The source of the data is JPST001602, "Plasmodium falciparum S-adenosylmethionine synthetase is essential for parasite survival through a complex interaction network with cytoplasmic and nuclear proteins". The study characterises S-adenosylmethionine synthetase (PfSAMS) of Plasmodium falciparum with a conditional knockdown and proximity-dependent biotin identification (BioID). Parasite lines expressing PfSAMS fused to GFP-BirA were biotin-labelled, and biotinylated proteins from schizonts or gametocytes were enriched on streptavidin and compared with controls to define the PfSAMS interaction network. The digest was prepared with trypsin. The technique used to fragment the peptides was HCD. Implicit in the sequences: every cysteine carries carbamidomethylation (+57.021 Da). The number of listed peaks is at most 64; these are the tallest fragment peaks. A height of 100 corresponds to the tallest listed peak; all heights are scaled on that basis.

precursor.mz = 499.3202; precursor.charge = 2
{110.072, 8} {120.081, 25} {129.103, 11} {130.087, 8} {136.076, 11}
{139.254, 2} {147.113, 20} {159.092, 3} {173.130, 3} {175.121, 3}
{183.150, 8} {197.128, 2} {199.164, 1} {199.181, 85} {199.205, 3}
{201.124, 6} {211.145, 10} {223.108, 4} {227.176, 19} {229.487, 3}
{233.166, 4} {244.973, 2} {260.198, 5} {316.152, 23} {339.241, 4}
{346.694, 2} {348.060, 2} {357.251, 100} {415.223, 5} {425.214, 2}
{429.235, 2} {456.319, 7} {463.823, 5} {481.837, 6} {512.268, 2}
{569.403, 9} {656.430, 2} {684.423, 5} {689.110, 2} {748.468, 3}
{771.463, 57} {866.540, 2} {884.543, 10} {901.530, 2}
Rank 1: LLSDLVPIK, near certain, 99%
Molecular formula: C47H84N10O13
Calculated mass: 996.6219 Da
Matched intensity: 78%
Measured neutral mass: 996.626 Da
Fragment annotation: y1 at 147.113; y2 at 260.198; y3 at 357.251; y4 at 456.319; y5 at 569.403; y7 at 771.463; y8 at 884.543; b2 at 227.176; b4 at 429.235; y1-18 at 129.103; y1-17 at 130.087; y3-18 at 339.241; y8-18 at 866.540; a2 at 199.181; internal LS-28 at 173.130; internal PI-28 at 183.150; internal VP at 197.128; internal LS at 201.124; internal PI at 211.145; internal LSD at 316.152